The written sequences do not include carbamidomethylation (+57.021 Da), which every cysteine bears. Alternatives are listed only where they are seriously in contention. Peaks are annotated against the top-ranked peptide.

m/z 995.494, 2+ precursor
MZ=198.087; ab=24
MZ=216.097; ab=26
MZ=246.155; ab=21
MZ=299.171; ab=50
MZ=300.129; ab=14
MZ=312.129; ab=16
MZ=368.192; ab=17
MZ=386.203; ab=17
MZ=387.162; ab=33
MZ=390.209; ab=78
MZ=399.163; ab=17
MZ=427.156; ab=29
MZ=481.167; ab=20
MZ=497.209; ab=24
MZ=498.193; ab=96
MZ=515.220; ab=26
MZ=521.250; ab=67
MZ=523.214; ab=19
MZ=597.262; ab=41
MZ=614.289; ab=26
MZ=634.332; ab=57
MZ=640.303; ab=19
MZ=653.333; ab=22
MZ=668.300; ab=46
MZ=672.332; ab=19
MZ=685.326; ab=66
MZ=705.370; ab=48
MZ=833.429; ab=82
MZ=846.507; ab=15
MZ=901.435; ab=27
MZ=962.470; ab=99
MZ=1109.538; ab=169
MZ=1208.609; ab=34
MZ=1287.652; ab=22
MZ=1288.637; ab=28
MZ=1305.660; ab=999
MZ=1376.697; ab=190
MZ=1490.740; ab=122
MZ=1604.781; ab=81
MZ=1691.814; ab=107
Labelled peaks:
* 246.155 = y2
* 390.209 = y4
* 521.250 = y5
* 634.332 = y6
* 705.370 = y7
* 833.429 = y8
* 962.470 = y9
* 1109.538 = y10
* 1208.609 = y11
* 1305.660 = y12
* 653.333 = y12²⁺
* 1376.697 = y13
* 1490.740 = y14
* 1604.781 = y15
* 1691.814 = y16
* 299.171 = b3
* 386.203 = b4
* 614.289 = b6
* 685.326 = b7
* 1287.652 = y12-H2O
* 1288.637 = y12-NH3
* 901.435 = y17-H2O²⁺
* 368.192 = b4-H2O
* 597.262 = b6-NH3
* 668.300 = b7-NH3
* 198.087 = int. QS-H2O
* 216.097 = int. QS
* 300.129 = int. NNA
* 387.162 = int. SNNA
* 672.332 = int. PVFEQA
First choice: AVQSNNAPVFEQALMGSAR
Probability: 0.99
Other contenders: none
Modifications: none
Elemental formula: C84H136N26O28S
Intensity explained: 90%
Bonds covered: 14 of 18
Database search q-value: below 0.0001
Source protein: t-SNARE coiled-coil homology domain-containing protein (CTHT_0048070, G0SAW9)
Position in protein: 199-217
Precursor neutral mass: 1988.973 Da

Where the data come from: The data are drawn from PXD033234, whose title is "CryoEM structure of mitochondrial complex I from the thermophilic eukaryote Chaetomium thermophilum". Derived from Thermochaetoides thermophila. Purified complex I reduced with TCEP, alkylated with IAA, digested on S-Trap, C18 desalted; nanoLC on 50 cm C18 column, 45 min gradient, Orbitrap Fusion Lumos data-dependent HCD. Recorded for this sample: material: purified mitochondrial complex I. Proteolysis: trypsin. MS2 spectra: HCD, acquired on Orbitrap Fusion Lumos.